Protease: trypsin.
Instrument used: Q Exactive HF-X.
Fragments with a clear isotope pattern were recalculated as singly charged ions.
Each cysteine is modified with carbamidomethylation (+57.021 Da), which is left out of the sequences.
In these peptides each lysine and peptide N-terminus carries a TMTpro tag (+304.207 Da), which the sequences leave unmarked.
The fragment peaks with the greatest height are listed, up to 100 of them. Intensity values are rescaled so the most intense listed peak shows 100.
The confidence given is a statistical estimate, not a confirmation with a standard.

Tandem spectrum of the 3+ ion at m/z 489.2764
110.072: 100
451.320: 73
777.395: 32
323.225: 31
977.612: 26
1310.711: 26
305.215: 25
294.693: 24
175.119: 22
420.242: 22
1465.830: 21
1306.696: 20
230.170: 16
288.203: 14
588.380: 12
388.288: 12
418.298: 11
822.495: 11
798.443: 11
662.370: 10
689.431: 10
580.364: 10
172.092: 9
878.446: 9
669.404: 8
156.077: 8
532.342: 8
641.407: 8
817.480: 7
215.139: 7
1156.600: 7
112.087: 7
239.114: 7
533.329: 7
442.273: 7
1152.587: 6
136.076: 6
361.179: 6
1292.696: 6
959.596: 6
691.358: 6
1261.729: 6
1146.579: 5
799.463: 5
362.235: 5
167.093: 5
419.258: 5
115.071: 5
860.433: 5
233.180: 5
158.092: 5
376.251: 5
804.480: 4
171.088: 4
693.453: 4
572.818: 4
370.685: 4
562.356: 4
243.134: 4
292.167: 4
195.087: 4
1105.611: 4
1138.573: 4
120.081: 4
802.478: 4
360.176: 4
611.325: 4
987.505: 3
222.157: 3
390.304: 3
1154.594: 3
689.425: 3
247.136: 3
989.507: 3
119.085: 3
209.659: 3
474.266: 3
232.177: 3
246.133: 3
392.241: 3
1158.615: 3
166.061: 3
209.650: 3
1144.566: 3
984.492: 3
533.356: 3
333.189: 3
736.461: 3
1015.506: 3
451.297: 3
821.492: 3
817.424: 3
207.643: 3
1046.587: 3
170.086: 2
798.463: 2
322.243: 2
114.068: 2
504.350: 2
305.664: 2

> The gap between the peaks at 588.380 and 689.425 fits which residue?
The match is threonine (T): gap 101.045, residue mass 101.048.

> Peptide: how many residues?
Its length is 7 residues.

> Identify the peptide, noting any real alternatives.
1) DLQ(+0.98)DTHK: 99%

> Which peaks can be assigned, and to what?
H immonium = 110.072, y2²⁺ = 294.693, tag ion = 305.215, b1 = 420.242, y1 = 451.320, b2 = 533.329, y2 = 588.380, b3 = 662.370, y3 = 689.425, b4 = 777.395, b5-H2O = 860.433, b5 = 878.446, a6 = 987.505, b6 = 1015.506, y6 = 1046.587, p = 1465.830

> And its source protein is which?
Nebulette isoform X1 (NEBL, A0A9F2NVJ8), residues 165 to 171.

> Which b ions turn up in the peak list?
b1, b2, b3, b4, b5 and b6.